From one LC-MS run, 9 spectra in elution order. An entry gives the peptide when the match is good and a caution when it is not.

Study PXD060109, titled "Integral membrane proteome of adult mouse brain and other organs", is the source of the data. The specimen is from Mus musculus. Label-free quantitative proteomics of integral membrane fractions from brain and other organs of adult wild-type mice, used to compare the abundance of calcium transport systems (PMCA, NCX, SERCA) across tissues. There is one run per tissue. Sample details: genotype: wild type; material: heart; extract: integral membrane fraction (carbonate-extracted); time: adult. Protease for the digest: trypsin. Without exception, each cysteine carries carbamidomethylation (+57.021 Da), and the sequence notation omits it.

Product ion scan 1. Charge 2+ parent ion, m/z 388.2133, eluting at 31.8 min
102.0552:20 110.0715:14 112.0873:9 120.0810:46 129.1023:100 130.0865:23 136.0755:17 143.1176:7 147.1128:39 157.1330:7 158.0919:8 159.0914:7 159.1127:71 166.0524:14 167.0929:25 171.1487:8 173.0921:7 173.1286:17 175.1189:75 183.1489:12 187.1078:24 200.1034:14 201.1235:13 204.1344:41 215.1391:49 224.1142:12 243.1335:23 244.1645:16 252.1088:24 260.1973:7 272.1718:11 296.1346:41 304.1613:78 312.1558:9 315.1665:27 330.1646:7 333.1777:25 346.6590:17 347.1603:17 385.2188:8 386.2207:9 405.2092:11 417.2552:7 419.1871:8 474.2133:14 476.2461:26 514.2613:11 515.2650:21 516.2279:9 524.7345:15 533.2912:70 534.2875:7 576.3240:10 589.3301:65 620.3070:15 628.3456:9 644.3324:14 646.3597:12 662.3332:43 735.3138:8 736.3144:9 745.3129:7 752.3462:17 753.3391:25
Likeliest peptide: LESAVEK (50%)
Fragment matches:
E immonium 102.0552
y1-18 129.1023
y1-17 130.0865
y1 147.1128
a2 215.1391
b2 243.1335
b3-18 312.1558
b3 330.1646
y5 533.2912
y6 662.3332

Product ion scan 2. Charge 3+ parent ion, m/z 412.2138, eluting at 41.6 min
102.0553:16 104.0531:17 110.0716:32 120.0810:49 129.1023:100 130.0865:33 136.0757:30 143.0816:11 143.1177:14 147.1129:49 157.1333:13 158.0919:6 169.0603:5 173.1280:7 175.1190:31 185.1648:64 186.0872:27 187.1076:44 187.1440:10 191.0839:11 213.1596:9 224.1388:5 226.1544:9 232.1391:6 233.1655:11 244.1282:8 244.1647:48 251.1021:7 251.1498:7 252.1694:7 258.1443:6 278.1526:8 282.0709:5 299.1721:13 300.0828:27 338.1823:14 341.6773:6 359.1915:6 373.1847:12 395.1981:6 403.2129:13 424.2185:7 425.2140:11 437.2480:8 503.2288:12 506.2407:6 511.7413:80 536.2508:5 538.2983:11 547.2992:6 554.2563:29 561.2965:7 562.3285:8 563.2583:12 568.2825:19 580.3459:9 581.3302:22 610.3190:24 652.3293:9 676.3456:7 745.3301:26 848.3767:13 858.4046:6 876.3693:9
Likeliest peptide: unknown

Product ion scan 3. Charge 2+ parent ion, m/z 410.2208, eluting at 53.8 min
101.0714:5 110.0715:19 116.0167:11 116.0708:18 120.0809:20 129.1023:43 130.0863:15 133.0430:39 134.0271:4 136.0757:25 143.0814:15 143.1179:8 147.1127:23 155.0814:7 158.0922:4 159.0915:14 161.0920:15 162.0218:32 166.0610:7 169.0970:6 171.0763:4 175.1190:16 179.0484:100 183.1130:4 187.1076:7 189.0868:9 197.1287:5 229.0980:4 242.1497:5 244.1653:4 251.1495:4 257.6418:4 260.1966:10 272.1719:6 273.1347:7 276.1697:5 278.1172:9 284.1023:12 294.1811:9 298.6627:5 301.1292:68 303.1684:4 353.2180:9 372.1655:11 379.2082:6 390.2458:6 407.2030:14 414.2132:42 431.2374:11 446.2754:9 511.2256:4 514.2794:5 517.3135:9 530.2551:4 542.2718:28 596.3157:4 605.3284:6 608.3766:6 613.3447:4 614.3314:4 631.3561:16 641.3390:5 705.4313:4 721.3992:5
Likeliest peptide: STNAWLK (90%)
Calculated mass: 818.4287 Da | Error: -2.0 ppm | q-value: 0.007 | Protein's organism: Mus musculus | Stretches of unproven order: S1-T2
Fragment matches:
y1-18 129.1023
y1-17 130.0863
y1 147.1127
W immonium 159.0915
a2 161.0920
b2-18 171.0763
b2 189.0868
y2 260.1966
y3 446.2754
y4 517.3135
y5-17 614.3314
y5 631.3561

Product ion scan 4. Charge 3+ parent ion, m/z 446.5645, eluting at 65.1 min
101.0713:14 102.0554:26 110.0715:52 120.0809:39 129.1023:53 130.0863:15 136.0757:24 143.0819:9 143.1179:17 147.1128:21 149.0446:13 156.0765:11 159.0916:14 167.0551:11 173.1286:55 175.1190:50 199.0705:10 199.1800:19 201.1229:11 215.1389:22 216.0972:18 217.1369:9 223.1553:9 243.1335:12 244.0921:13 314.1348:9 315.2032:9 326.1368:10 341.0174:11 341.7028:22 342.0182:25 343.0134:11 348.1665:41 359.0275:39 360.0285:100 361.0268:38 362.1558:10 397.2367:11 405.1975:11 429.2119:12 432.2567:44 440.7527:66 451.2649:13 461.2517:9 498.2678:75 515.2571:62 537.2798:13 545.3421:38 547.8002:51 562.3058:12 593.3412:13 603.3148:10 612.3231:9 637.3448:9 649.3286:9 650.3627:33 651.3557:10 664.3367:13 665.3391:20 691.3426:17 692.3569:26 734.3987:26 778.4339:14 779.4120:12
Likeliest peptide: NEVDSTLTFRR (95%)
Calculated mass: 1336.6735 Da | Error: -1.4 ppm | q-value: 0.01 | Protein's organism: Mus musculus | Stretches of unproven order: T6-R10
Fragment matches:
E immonium 102.0554
F immonium 120.0809
y1 175.1190
a2 216.0972
b2 244.0921
b3-17 326.1368
y6^2+ 397.2367
y7^2+ 440.7527
y8^2+ 498.2678
y9^2+ 547.8002
y4-17 562.3058
y10-18^2+ 603.3148
y10^2+ 612.3231

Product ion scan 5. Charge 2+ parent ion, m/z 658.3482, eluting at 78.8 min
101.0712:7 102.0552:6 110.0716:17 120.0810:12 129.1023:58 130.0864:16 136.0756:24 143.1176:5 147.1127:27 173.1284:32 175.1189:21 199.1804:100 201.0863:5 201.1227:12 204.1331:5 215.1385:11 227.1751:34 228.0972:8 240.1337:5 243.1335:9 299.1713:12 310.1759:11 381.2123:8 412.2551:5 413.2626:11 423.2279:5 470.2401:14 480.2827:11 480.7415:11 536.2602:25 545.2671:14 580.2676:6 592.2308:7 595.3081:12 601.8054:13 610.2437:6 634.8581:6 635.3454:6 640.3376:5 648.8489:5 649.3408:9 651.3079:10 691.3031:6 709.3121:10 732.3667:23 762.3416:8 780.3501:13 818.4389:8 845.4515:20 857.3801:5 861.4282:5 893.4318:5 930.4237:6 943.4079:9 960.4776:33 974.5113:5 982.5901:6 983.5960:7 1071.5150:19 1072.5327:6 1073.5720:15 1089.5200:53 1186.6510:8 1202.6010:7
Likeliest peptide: ILEMDDPKAVGK (55%); else ILEDMDPKAVGK (5%)
Fragment matches, assuming the first:
E immonium 102.0552
y1-18 129.1023
y1-17 130.0864
y1 147.1127
a2 199.1804
y2 204.1331
LE-28 internal 215.1385
b2 227.1751
LE internal 243.1335
y9^2+ 480.7415
y10-18^2+ 536.2602
y10^2+ 545.2671
y11^2+ 601.8054
p-18^2+ 649.3408
y9 960.4776
y10-18 1071.5150
y10 1089.5200
y11 1202.6010

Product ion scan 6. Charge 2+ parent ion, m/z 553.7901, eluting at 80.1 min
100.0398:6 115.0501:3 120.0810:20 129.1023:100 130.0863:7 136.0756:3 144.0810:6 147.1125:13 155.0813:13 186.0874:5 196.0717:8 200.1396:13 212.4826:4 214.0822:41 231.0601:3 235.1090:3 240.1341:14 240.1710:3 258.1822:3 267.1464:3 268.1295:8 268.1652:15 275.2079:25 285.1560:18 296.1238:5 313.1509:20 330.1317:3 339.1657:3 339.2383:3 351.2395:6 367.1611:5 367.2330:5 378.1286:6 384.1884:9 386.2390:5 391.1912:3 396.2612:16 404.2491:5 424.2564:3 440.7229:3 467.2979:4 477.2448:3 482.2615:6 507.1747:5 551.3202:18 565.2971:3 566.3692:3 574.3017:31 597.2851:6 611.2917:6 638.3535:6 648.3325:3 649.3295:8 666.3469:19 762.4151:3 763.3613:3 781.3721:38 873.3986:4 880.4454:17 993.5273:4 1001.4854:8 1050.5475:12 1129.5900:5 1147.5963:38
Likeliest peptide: unknown

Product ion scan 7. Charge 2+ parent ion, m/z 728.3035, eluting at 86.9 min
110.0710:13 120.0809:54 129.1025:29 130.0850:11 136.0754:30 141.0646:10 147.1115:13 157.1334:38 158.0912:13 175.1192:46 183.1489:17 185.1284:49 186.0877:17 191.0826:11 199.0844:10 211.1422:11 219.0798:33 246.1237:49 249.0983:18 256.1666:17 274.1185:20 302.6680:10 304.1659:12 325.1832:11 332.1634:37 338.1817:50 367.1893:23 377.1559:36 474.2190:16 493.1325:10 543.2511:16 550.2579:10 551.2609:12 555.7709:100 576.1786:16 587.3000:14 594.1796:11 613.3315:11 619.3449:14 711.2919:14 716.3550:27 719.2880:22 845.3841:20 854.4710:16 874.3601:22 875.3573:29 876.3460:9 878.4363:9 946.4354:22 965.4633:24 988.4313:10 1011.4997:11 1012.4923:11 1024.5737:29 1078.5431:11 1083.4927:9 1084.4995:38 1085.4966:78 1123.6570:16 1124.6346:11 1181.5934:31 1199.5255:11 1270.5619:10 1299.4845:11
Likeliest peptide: not identified

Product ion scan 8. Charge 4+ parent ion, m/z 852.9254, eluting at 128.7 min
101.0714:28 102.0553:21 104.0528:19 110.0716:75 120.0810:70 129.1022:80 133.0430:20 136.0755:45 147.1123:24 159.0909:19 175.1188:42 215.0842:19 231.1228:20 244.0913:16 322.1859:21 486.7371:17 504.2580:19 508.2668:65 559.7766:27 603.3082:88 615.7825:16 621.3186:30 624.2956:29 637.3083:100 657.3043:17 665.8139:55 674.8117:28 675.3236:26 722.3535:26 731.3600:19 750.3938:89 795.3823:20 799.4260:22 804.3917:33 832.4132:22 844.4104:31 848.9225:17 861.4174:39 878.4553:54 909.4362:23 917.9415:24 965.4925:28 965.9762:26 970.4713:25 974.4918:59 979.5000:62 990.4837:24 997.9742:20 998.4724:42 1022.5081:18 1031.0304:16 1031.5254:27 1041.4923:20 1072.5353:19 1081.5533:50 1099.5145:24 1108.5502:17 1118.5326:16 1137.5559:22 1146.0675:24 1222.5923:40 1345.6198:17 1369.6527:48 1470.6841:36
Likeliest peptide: no reliable match

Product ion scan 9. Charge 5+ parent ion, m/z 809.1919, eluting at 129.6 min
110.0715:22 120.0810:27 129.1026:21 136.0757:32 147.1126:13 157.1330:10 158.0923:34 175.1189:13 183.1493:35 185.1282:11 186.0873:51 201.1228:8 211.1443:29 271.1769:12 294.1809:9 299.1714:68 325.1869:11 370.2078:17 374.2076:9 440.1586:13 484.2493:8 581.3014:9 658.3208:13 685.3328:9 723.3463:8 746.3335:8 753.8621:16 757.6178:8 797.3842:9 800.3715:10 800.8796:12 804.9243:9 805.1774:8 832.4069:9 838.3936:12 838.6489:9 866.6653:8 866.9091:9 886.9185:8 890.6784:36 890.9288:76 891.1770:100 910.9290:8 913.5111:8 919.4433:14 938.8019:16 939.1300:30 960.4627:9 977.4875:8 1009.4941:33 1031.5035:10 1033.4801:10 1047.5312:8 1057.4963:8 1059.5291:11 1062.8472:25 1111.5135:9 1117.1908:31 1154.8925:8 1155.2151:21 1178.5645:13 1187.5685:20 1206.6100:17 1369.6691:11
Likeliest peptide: unassigned